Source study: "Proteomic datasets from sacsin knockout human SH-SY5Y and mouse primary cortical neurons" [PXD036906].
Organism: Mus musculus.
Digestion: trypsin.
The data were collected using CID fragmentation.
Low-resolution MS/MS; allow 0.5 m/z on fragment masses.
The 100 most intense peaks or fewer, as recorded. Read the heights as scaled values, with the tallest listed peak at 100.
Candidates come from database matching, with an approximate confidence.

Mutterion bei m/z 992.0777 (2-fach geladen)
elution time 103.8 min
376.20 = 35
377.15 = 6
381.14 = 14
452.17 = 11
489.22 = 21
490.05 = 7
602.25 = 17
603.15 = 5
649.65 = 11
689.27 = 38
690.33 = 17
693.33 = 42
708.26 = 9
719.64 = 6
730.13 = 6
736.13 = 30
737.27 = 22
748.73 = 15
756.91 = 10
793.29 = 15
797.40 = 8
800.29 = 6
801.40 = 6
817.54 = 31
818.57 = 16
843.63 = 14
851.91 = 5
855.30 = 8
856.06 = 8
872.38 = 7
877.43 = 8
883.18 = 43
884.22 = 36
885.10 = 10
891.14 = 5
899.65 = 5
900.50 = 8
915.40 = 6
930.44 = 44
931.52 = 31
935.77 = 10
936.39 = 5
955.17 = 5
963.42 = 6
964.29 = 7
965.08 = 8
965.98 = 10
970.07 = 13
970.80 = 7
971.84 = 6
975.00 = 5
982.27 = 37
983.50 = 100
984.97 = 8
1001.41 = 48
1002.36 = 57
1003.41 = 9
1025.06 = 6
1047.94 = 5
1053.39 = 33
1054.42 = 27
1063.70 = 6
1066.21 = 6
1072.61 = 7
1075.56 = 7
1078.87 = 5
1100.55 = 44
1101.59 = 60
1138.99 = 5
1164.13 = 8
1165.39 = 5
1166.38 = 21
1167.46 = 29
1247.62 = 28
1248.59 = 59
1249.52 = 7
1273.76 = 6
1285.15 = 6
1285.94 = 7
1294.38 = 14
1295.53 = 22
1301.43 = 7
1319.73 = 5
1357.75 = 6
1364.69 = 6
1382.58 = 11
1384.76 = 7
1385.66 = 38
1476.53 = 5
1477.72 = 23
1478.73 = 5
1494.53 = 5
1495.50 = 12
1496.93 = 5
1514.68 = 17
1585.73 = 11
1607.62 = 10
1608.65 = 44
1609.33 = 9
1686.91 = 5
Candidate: (ac)-AALTAEHFVALQSLLK(tmt)
Match confidence: 0.99
PTMs: acetylation on the N-terminus and a TMT 6/10/11-plex tag on K16
Chemical formula: C89[13C]4H152N21[15N]O25
Calculated monoisotopic mass: 1982.1404 Da
Mass error: +0.2 ppm
Share of listed intensity explained: 48%
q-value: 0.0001
Protein match: COMM domain-containing protein 9 (Commd9, Q8K2Q0)
Observed mass: 1982.141 Da
Order taken from the database: A2-L3, A5-E6
Fragment matches: 376.20 [y1]; 377.15 [y1 M+1]; 381.14 [b4-H2O]; 452.17 [b5-H2O]; 489.22 [y2]; 490.05 [y2 M+1]; 602.25 [y3]; 603.15 [y3 M+1]; 689.27 [y4]; 690.33 [y4 M+1]; 693.33 [y10(2+)]; 708.26 [a7]; 736.13 [b7]; 793.29 [y12(2+)]; 800.29 [y5-NH3]; 817.54 [y5]; 818.57 [y5 M+1]; 843.63 [y13(2+)]; 855.30 [a8]; 883.18 [b8]; 930.44 [y6]; 931.52 [y6 M+1]; 935.77 [y15(2+)]; 964.29 [b9-H2O]; 982.27 [b9]; 1001.41 [y7]; 1053.39 [b10]; 1054.42 [b10 M+1]; 1100.55 [y8]; 1166.38 [b11]; 1247.62 [y9]; 1294.38 [b12]; 1384.76 [y10]; 1476.53 [b14-H2O]; 1477.72 [b14-NH3]; 1478.73 [b14-NH3 M+1]; 1494.53 [b14]; 1607.62 [b15]